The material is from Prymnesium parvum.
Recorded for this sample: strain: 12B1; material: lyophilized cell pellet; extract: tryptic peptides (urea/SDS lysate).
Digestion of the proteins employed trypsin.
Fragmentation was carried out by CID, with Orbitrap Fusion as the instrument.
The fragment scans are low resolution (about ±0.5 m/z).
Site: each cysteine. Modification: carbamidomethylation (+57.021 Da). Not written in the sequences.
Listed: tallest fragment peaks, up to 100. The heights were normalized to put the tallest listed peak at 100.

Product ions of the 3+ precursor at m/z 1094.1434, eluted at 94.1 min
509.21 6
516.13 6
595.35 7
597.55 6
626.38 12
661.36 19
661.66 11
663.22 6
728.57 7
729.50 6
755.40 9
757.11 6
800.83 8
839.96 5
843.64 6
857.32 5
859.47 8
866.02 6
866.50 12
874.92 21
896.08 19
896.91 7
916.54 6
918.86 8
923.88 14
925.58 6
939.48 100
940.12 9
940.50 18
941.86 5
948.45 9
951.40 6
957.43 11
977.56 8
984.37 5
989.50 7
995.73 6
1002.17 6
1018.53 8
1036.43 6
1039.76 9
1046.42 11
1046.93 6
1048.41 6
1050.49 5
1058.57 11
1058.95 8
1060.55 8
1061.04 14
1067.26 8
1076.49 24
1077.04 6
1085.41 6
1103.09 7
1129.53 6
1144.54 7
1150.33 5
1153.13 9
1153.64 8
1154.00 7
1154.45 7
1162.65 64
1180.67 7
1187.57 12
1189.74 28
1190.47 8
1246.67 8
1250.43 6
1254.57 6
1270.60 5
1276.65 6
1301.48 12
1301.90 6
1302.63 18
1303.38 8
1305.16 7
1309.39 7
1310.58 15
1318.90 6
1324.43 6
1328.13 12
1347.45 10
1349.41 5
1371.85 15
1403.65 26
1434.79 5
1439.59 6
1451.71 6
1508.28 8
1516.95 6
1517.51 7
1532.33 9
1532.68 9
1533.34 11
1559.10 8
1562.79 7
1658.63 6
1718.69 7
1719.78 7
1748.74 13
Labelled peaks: 595.35 -> b10(2+); 626.38 -> y5; 661.36 -> b5; 755.40 -> y6; 874.92 -> b15(2+); 923.88 -> y14(2+); 939.48 -> b16(2+); 957.43 -> y7; 1046.42 -> y17(2+); 1058.57 -> y8; 1076.49 -> b9; 1162.65 -> b20(2+); 1187.57 -> y9; 1189.74 -> b10; 1246.67 -> b11; 1302.63 -> y10; 1310.58 -> y22(2+); 1328.13 -> b22(2+); 1371.85 -> b23(2+); 1403.65 -> y11; 1434.79 -> b13; 1508.28 -> b25-18(2+); 1532.68 -> y12; 1718.69 -> y13; 1719.78 -> y13 iso1; 1748.74 -> b15
Top hit: RPDYEPGNFLGTSQWETDETW(+15.99)ESYQTK
Probability: 0.90
Modified residues: oxidation on W21; Formula: C145H202N36O52; Theoretical neutral mass: 3279.4269 Da; Bond coverage: 15 of 26; Precursor neutral mass: 3279.408 Da; Order taken from the database: R1-E5, P6-F9, T12-S13, Y24-K27